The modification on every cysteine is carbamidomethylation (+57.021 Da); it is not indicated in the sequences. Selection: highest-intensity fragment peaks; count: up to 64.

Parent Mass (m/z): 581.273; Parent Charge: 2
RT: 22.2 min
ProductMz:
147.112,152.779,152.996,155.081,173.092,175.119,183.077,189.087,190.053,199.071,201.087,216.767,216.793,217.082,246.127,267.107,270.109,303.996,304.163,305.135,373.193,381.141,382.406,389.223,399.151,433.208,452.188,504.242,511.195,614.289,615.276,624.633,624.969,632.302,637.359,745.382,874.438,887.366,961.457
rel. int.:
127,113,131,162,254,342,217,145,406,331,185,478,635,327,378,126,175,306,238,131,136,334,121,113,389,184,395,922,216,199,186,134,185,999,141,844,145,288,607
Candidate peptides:
1. EASELQAEER, very high
PTMs: none
Matched intensity: 58%
From protein: Synemin (SYNM, E1BIS6)
Protein's organism: Bos taurus
Labelled peaks: y5 (632.302); y4 (504.242); y6 (745.382); y8 (961.457); b4-H2O (399.151); y1 (175.119); internal-SE-H2O (199.071); internal-SE (217.082); a2 (173.092); y2 (304.163); b2-H2O (183.077); y5-H2O (614.289); y5-NH3 (615.276); b2 (201.087); y3 (433.208); b3-H2O (270.109); internal-SE-CO (189.087); y7 (874.438); y6 2+ (373.193)

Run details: The sample material stems from Bos taurus. Sample details: material: hypothalamic arcuate nucleus. The peptides result from digestion with trypsin. Spectra were acquired by HCD fragmentation; the instrument was Q Exactive HF.